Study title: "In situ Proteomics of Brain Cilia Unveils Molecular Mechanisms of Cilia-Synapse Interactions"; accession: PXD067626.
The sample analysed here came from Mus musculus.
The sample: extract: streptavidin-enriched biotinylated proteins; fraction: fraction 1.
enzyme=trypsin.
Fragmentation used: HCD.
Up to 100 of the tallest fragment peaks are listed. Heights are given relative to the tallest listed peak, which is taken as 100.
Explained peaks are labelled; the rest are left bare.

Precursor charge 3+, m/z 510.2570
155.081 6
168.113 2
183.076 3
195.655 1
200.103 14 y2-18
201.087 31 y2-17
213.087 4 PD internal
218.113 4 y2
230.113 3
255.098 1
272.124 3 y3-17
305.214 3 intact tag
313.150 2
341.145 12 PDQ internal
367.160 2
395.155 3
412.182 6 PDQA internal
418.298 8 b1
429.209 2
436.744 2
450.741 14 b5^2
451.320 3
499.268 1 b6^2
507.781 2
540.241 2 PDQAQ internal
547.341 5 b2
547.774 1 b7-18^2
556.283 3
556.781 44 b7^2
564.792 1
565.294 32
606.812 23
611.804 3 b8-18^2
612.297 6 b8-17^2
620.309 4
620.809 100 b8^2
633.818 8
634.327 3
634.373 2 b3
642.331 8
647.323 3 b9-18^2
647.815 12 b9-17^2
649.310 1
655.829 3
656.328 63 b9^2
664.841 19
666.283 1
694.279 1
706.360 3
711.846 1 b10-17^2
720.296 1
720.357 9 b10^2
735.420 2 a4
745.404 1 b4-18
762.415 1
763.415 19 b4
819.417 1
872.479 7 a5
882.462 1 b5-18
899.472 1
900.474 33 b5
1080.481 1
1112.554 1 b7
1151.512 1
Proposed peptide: (+304.21)-LESEHPDQAQA
ID confidence: 0.99
Chemical formula: C58[13C]7H102N16[15N]2O24
Monoisotopic mass: 1527.7490 Da
Matched intensity: 74%
Observed mass: 1527.749 Da
Peptide ends: one end was not made by the enzyme